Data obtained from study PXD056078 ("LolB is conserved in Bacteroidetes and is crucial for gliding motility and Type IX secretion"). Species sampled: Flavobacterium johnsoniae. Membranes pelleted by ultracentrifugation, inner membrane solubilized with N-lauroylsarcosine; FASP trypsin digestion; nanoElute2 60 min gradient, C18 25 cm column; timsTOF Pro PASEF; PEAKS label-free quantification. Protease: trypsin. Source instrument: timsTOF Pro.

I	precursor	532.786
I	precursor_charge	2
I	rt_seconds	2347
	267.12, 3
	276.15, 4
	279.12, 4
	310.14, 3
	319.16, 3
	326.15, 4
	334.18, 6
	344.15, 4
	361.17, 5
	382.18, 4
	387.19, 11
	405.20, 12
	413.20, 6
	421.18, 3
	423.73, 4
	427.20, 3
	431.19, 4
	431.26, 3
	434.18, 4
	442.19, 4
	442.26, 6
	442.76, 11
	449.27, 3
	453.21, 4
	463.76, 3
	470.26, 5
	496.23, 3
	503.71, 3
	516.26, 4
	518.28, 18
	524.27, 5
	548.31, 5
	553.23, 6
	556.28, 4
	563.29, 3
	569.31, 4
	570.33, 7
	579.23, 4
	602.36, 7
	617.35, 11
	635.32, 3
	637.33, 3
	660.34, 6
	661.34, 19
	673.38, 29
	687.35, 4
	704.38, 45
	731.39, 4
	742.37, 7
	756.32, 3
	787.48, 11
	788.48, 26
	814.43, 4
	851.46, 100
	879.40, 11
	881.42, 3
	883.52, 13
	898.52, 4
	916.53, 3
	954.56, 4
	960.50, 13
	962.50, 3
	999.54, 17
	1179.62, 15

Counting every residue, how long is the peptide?
9 amino acid residues.

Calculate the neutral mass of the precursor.
1063.557 Da, i.e. (m/z − 1.00728) × 2.

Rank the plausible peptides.
#1 NVFSVLEEK, probability 99%

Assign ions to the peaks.
276.15 = y2, 387.19 = y3-H2O, 405.20 = y3, 431.19 = b4-NH3, 518.28 = y4, 524.27 = p-NH3²⁺, 617.35 = y5, 687.35 = y6-NH3, 704.38 = y6, 851.46 = y7